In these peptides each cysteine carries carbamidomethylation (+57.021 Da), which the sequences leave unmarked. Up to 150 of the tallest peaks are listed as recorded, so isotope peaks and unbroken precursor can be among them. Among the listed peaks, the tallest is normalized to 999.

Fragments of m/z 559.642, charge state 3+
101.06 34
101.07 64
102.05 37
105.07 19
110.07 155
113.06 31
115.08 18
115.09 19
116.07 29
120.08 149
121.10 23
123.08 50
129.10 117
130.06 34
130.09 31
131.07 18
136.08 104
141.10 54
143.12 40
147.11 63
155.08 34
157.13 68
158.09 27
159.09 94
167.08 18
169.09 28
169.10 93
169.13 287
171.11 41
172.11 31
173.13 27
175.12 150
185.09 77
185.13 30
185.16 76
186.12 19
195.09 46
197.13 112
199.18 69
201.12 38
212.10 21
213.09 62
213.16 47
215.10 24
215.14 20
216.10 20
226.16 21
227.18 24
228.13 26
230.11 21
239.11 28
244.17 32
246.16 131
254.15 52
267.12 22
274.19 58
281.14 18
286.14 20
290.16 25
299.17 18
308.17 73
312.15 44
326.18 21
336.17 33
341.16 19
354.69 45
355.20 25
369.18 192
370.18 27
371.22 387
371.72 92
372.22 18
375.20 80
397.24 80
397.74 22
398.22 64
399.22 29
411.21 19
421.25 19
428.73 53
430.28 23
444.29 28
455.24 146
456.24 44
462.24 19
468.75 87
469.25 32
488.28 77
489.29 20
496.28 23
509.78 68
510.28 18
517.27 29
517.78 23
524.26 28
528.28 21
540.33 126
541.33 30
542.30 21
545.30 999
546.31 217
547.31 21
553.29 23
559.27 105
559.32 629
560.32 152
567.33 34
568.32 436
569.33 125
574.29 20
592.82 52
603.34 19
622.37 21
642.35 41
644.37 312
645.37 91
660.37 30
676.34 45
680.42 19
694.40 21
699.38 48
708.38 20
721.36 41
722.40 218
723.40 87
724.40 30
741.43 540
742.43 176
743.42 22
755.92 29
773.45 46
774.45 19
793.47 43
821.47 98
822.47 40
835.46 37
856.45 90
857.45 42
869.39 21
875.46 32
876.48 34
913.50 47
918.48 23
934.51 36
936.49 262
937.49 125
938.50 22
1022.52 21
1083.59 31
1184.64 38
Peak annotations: y1 +R (175.12), y2 +A (246.16), y3 +E (375.20), y4 +L (488.28), y5 +G (545.30), y6 +V (644.37), y7 +P (741.43), y7^2 (371.22), y8 +D (856.45), y8^2 (428.73), b3 +FLH (398.22), b4 +G (455.24), b5 +L (568.32), b7 +PG (722.40), b8 +V (821.47), b9 +D (936.49), b9^2 (468.75), b10^2 +P (517.27), y1-NH3 (158.09), y5-NH3 (528.28), b9-H2O (918.48), a5 (540.33), a7 (694.40), a8 (793.47), internal GL-CO (143.12), internal PG (155.08), internal PV-CO (169.13), internal GL (171.11), internal DP-CO (185.09), internal HG (195.09), internal PV (197.13), internal DP (213.09), internal VD (215.10), internal PGV (254.15), internal LHG (308.17), internal VDP (312.15), internal PGVD (369.18), internal VGLE (399.22), internal LHGL (421.25), internal PVGLE (496.28), Imm-E (102.05), Imm-H (110.07), Imm-F (120.08), internal PGVD M+1 (370.18), y7^2 M+1 (371.72), y7^2 M+2 (372.22), b4 M+1 (456.24), b9^2 M+1 (469.25), y4 M+1 (489.29), b10^2 M+1 (517.78), a5 M+1 (541.33), y5 M+1 (546.31), y5 M+2 (547.31), b5 M+1 (569.33), y6 M+1 (645.37), b7 M+1 (723.40), b7 M+2 (724.40), y7 M+1 (742.43), y7 M+2 (743.42), b8 M+1 (822.47), y8 M+1 (857.45), b9 M+1 (937.49), b9 M+2 (938.50)
Putative peptide: FLHGLPGVDPVGLEAR
Confidence: almost certain, 99%
Modified residues: none
Elemental formula: C77H121N21O21
Monoisotopic mass: 1675.9046 Da
Cleavages seen: 12 of 15
From protein: Deoxyribose-phosphate aldolase (ScoT_43430, A0AA37FEF0)
Residues: 29-44
Stretches of unproven order: F1-H3, P6-G7

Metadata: Proteins were subjected to digestion with trypsin. Spectra were acquired by HCD fragmentation; the instrument was Orbitrap Exploris 480.